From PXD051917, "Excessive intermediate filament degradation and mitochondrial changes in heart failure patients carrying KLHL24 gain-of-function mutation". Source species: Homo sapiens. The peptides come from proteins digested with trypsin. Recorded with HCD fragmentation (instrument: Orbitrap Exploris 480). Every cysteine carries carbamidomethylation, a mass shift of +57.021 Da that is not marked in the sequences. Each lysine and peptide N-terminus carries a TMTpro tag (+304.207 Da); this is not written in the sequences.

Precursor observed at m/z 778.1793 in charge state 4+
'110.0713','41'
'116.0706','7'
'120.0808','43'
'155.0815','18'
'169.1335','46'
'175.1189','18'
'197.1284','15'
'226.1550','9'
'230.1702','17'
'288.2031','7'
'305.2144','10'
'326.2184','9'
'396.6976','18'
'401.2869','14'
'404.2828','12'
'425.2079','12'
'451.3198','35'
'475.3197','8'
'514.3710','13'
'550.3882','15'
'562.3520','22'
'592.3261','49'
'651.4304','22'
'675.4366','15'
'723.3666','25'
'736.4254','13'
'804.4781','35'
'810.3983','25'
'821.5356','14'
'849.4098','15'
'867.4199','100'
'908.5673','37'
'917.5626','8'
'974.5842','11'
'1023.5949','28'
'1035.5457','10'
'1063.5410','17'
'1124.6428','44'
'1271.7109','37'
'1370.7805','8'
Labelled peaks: {"immonium H": 110.0713, "intact tag": 305.2144, "b1": 404.2828, "y1": 451.3198, "b2": 475.3197, "y2": 550.3882, "b3": 562.3520, "b4": 675.4366, "b5": 804.4781, "b6": 917.5626, "b7": 974.5842}
Call: VASIEIGPVSGQIMHAVGEEGGHVK (0.90)
Mods: only the fixed ones; Monoisotopic mass: 3108.6887 Da; Mass error: -0.2 ppm; From protein: Titin (TTN, Q8WZ42); Location: 32489-32513; Organism: Homo sapiens; Precursor neutral mass: 3108.688 Da; Residues whose order the peaks leave open: P8-H23
Probable second peptide in the scan: TGEMSGPVFTDSGIHIILR, 3+, precursor 778.75. Ions: y1 175.1189, y2 288.2031, y3 401.2869, y4 514.3710, b3 592.3261, y5 651.4304, b4 723.3666, b5 810.3983, y7 821.5356, b6 867.4199, y8 908.5673, y9 1023.5949, b8 1063.5410, y10 1124.6428, y11 1271.7109, y12 1370.7805